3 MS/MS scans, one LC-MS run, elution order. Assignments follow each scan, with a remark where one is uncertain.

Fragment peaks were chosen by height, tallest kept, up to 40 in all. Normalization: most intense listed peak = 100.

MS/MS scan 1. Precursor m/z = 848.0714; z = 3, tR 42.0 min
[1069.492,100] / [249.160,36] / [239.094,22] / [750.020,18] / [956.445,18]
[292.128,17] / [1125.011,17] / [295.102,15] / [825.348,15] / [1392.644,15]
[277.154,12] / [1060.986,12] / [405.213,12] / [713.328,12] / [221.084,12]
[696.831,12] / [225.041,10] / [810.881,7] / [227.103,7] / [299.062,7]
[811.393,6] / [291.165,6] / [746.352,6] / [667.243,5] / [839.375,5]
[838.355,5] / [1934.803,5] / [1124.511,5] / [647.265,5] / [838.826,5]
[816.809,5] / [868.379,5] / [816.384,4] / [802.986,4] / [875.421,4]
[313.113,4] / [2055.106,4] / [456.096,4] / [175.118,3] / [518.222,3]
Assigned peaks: y3+ at 291.165 | y12+ at 1392.644 | y12++ at 696.831 | y14++ at 810.881 | y16++ at 956.445 | y18++ at 1069.492 | y18+++ at 713.328 | b2+ at 277.154 | b3+ at 405.213 | y19-H2O++ at 1124.511 | y19-NH3++ at 1125.011 | a2+ at 249.160 | internal PE at 227.103 | internal YQ at 292.128 | internal YQPE at 518.222 | internal PEYQE at 647.265
Interpretation: LYQPEYQEVSTEEQREEISGK
Confidence: highly likely
Competing matches: none close

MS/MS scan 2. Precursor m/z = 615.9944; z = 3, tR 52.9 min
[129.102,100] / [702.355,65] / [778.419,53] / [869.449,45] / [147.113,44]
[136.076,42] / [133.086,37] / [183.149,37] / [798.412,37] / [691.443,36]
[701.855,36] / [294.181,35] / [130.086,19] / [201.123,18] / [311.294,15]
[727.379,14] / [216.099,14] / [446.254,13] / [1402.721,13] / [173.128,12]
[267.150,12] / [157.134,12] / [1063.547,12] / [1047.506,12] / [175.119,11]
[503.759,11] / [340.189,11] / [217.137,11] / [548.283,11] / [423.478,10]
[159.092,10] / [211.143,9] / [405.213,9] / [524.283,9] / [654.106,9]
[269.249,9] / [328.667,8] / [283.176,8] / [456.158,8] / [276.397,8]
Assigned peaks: nothing assigned
Interpretation: unknown

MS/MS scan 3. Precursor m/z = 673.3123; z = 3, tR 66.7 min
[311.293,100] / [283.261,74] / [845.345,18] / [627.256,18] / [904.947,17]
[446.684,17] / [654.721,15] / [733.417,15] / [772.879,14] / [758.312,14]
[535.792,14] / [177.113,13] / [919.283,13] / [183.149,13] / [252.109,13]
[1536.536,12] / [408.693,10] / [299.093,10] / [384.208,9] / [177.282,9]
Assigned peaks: nothing assigned
Interpretation: unknown

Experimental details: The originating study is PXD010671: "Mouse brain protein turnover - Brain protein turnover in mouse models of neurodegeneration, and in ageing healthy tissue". Material from Mus musculus was analysed. The peptides result from digestion with trypsin. Acquisition details: instrument Q Exactive, fragmentation HCD.